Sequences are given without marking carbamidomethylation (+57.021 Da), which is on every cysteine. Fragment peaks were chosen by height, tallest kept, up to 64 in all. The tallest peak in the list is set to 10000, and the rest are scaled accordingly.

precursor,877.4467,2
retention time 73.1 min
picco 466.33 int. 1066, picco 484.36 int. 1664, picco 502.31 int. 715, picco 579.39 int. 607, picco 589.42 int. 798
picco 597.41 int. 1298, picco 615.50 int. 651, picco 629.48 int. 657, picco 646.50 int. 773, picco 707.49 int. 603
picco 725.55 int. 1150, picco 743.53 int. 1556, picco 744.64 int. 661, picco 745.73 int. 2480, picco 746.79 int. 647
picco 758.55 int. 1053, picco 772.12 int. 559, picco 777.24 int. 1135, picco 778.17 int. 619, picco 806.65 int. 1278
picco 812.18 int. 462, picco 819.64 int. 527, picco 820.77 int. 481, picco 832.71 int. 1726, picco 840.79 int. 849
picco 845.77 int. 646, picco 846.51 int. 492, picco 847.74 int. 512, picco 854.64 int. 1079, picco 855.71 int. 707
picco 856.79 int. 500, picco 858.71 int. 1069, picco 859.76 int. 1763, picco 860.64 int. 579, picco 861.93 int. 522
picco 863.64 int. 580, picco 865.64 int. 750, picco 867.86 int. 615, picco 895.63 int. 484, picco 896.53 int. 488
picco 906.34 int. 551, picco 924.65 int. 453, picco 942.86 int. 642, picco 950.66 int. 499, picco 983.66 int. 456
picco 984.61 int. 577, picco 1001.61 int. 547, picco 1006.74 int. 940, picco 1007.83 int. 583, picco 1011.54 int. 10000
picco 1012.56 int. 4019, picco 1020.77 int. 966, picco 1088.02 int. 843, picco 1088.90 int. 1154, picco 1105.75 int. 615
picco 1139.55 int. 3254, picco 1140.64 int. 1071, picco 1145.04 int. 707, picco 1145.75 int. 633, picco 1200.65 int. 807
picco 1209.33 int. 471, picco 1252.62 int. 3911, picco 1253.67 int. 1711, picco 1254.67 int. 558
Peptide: SITTVLQPCSLFMEK - very high
Mods: only the fixed ones
Calculated mass: 1752.8790 Da
Precursor mass error: -0.1 ppm
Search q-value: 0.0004
Source protein: Intermembrane lipid transfer protein VPS13C (Vps13c, Q8BX70)
Position in protein: 2164-2178
Protein's organism: Mus musculus
Observed mass: 1752.879 Da
Order not shown by the fragments: S1-V5, P8-L11, F12-K15
Peaks accounted for: 484.36 b_5-H2O+, 502.31 b_5+, 597.41 b_6-H2O+, 615.50 b_6+, 725.55 b_7-H2O+, 743.53 b_7+, 744.64 b_7+ iso1, 896.53 y_7-H2O+, 1011.54 y_8+, 1012.56 y_8+ iso1, 1139.55 y_9+, 1140.64 y_9+ iso1, 1200.65 b_11+, 1252.62 y_10+, 1253.67 y_10+ iso1

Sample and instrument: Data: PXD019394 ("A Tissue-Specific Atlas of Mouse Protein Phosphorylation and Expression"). The sample was taken from Mus musculus. Recorded for this sample: run type: fraction series; material: brain; extract: whole proteome, in-gel tryptic digest; fraction: 1. Proteins were proteolysed with trypsin. Fragmentation was carried out by CID, with LTQ Orbitrap as the instrument. Fragment masses are of low resolution, good to about 0.5 m/z.